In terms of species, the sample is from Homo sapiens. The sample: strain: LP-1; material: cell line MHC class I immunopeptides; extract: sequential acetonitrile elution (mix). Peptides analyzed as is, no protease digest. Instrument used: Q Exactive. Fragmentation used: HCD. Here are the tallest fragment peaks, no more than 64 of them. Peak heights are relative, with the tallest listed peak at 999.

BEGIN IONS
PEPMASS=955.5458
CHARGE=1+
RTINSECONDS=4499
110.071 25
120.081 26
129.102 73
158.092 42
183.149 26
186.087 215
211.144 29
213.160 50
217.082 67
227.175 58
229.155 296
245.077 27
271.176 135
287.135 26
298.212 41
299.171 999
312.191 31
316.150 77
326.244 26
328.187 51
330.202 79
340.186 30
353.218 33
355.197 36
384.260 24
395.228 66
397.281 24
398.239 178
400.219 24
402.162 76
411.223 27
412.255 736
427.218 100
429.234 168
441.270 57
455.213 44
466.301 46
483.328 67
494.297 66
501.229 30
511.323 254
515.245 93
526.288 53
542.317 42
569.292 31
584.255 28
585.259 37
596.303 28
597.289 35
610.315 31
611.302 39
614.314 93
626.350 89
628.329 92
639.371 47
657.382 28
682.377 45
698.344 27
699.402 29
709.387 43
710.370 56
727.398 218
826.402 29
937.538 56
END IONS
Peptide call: NAILVDTPL
Chance of being right: 0.99
Mods: none | Formula: C43H74N10O14 | Backbone bonds with an ion: 6 of 8 | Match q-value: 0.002 | Observed mass: 954.539 Da
What each peak is: b3+ (299.17); b4+ (412.26); y2+ (229.16); b5+ (511.32); b7+ (727.40); b2+ (186.09); internal LVDT (429.23); a3+ (271.18); y4-H2O+ (427.22); b6+ (626.35); y3+ (330.20); internal VDT (316.15); a5+ (483.33); internal DT (217.08); b4-NH3+ (395.23); b5-NH3+ (494.30); internal IL (227.18); internal ILVD (441.27); prec-H2O+ (937.54); b7-NH3+ (710.37); y5-H2O+ (526.29); internal LVD (328.19); internal LV (213.16); y6-H2O+ (639.37); b7-H2O+ (709.39); a2+ (158.09); internal AIL (298.21); y3-H2O+ (312.19); a7+ (699.40); y2-H2O+ (211.14); y6+ (657.38); internal ILV (326.24); a4+ (384.26); internal AILV (397.28)